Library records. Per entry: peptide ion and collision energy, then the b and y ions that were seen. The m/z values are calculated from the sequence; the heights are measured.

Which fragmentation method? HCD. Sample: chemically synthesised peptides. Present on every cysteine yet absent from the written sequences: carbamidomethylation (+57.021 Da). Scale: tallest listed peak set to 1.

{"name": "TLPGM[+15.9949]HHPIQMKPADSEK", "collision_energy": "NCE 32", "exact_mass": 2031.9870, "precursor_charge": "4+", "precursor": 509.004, "peaks": [[147.113,0.110,"y1"],[215.139,0.210,"b2"],[275.129,0.030,"y5 2+"],[276.155,0.020,"y2"],[323.656,0.110,"y6 2+"],[363.187,0.120,"y3"],[387.703,0.010,"y7 2+"],[415.217,0.050,"y11 3+"],[478.214,0.020,"y4"],[506.589,0.010,"y13 3+"],[516.249,0.020,"b5"],[517.253,0.030,"y9 2+"],[549.251,0.050,"y5"],[555.601,0.020,"y14 3+"],[574.608,0.070,"y15 3+"],[606.959,1.000,"y16 3+"],[622.321,0.180,"y11 2+"],[646.304,0.390,"y6"],[690.851,0.060,"y12 2+"],[759.380,0.040,"y13 2+"],[774.399,0.040,"y7"],[861.409,0.040,"y15 2+"],[905.440,0.060,"y8"],[1033.498,0.040,"y9"],[1243.635,0.030,"y11"]]}

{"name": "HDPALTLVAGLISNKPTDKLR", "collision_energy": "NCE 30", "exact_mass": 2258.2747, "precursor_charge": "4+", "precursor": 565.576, "peaks": [[175.119,0.060,"y1"],[253.093,0.190,"b2"],[288.203,0.020,"y2"],[318.161,0.050,"b6 2+"],[365.216,0.030,"y6 2+"],[374.703,0.170,"b7 2+"],[416.298,0.070,"y3"],[421.183,0.050,"b4"],[424.237,0.190,"b8 2+"],[428.926,0.020,"y11 3+"],[429.264,0.030,"y7 2+"],[447.933,0.030,"y12 3+"],[459.756,0.060,"b9 2+"],[471.612,0.050,"y13 3+"],[486.285,0.040,"y8 2+"],[488.267,0.020,"b10 2+"],[504.635,0.040,"y14 3+"],[529.801,0.240,"y9 2+"],[534.267,0.140,"b5"],[586.343,0.300,"y10 2+"],[635.315,0.270,"b6"],[642.885,0.100,"y11 2+"],[671.396,0.840,"y12 2+"],[706.915,1.000,"y13 2+"],[729.425,0.200,"y6"],[748.399,0.410,"b7"],[756.449,0.430,"y14 2+"],[812.991,0.100,"y15 2+"],[847.467,0.070,"b8"],[857.520,0.030,"y7"],[863.515,0.030,"y16 2+"],[971.563,0.030,"y8"],[975.526,0.050,"b10"],[1058.595,0.050,"y9"]]}

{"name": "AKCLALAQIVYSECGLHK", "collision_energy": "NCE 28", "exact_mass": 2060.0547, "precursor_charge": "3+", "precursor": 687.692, "peaks": [[147.113,0.170,"y1"],[200.139,0.220,"b2"],[284.172,0.100,"y2"],[360.170,0.050,"b3"],[415.695,0.060,"y7 2+"],[428.739,0.200,"b8 2+"],[454.277,0.050,"y4"],[473.254,0.070,"b4"],[485.281,0.170,"b9 2+"],[497.227,0.180,"y8 2+"],[534.815,0.050,"b10 2+"],[544.291,0.100,"b5"],[546.761,0.080,"y9 2+"],[603.303,0.040,"y10 2+"],[614.308,0.100,"y5"],[657.375,0.170,"b6"],[667.332,0.050,"y11 2+"],[702.851,0.040,"y12 2+"],[728.412,0.120,"b7"],[743.350,0.130,"y6"],[759.393,0.050,"y13 2+"],[794.911,0.140,"y14 2+"],[851.453,0.120,"y15 2+"],[856.471,0.560,"b8"],[931.469,0.250,"y16 2+"],[957.982,0.050,"b17 2+"],[969.555,0.310,"b9"],[993.446,1.000,"y8"],[1068.623,0.100,"b10"],[1092.514,0.500,"y9"],[1205.598,0.160,"y10"]]}

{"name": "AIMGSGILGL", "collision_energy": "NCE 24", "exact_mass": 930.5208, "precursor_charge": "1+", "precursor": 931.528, "peaks": [[302.207,0.040,"y3"],[373.190,0.020,"b4"],[415.292,0.020,"y4"],[460.222,0.050,"b5"],[472.313,0.050,"y5"],[517.244,0.290,"b6"],[616.366,0.160,"y7"],[630.328,1.000,"b7"],[743.412,0.740,"b8"],[747.407,0.240,"y8"],[800.433,0.230,"b9"]]}

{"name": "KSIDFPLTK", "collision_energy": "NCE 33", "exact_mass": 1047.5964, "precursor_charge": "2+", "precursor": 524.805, "peaks": [[147.113,0.266,"y1"],[216.134,0.096,"b2"],[248.160,0.479,"y2"],[329.218,0.064,"b3"],[344.687,0.043,"b6 2+"],[361.245,0.064,"y3"],[444.245,0.138,"b4"],[451.753,0.011,"b8 2+"],[458.297,0.851,"y4"],[591.314,0.330,"b5"],[605.366,0.553,"y5"],[688.366,0.043,"b6"],[720.393,0.351,"y6"],[801.451,0.202,"b7"],[833.477,0.383,"y7"],[902.498,0.192,"b8"],[920.509,1.000,"y8"]]}

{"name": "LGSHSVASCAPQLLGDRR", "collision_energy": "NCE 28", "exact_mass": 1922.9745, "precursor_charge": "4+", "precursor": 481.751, "peaks": [[166.114,0.060,"y2 2+"],[171.113,0.020,"b2"],[175.119,0.050,"y1"],[318.854,0.170,"y8 3+"],[326.674,0.030,"b7 2+"],[331.220,0.120,"y2"],[342.533,0.010,"y9 3+"],[365.222,0.030,"y6 2+"],[370.190,0.030,"b8 2+"],[395.204,0.020,"b4"],[395.877,0.010,"y10 3+"],[424.887,0.020,"y11 3+"],[429.251,0.040,"y7 2+"],[450.206,0.030,"b9 2+"],[477.778,1.000,"y8 2+"],[481.589,0.020,"y13 3+"],[482.236,0.070,"b5"],[513.296,0.320,"y9 2+"],[556.286,0.060,"y15 3+"],[581.304,0.040,"b6"],[585.297,0.030,"y16 3+"],[593.311,0.240,"y10 2+"],[604.304,0.160,"y17 3+"],[616.353,0.020,"y5"],[636.828,0.240,"y11 2+"],[652.341,0.080,"b7"],[672.346,0.170,"y12 2+"],[721.880,0.040,"y13 2+"],[739.373,0.050,"b8"],[765.396,0.100,"y14 2+"],[899.404,0.030,"b9"],[970.441,0.020,"b10"]]}

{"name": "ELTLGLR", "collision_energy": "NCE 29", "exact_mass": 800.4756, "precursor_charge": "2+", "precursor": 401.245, "peaks": [[175.119,0.170,"y1"],[229.658,0.020,"y4 2+"],[243.134,0.060,"b2"],[288.203,0.070,"y2"],[344.182,0.010,"b3"],[345.224,1.000,"y3"],[458.309,0.400,"y4"],[559.356,0.710,"y5"],[672.440,0.030,"y6"]]}

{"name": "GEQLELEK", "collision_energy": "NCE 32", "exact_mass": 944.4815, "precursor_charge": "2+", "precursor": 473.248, "peaks": [[147.113,0.450,"y1"],[187.071,0.810,"b2"],[276.155,0.460,"y2"],[315.130,0.310,"b3"],[316.187,0.030,"y5 2+"],[389.239,0.660,"y3"],[518.282,0.810,"y4"],[631.366,1.000,"y5"],[759.425,0.860,"y6"]]}

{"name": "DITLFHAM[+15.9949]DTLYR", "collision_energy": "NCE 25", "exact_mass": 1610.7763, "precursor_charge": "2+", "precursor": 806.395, "peaks": [[175.119,0.180,"y1"],[229.118,0.210,"b2"],[330.166,0.550,"b3"],[338.182,0.090,"y2"],[443.250,0.400,"b4"],[451.266,0.070,"y3"],[511.740,0.480,"y8 2+"],[552.314,0.480,"y4"],[585.274,0.540,"y9 2+"],[590.318,0.230,"b5"],[641.816,0.500,"y10 2+"],[667.341,0.120,"y5"],[692.340,0.970,"y11 2+"],[727.377,0.370,"b6"],[748.882,0.350,"y12 2+"],[798.414,0.240,"b7"],[814.376,0.280,"y6"],[885.413,0.700,"y7"],[945.450,0.050,"b8"],[1022.472,1.000,"y8"],[1060.477,0.240,"b9"],[1161.525,0.030,"b10"],[1169.541,0.690,"y9"],[1274.609,0.060,"b11"],[1282.625,0.110,"y10"],[1383.673,0.070,"y11"],[1437.672,0.080,"b12"]]}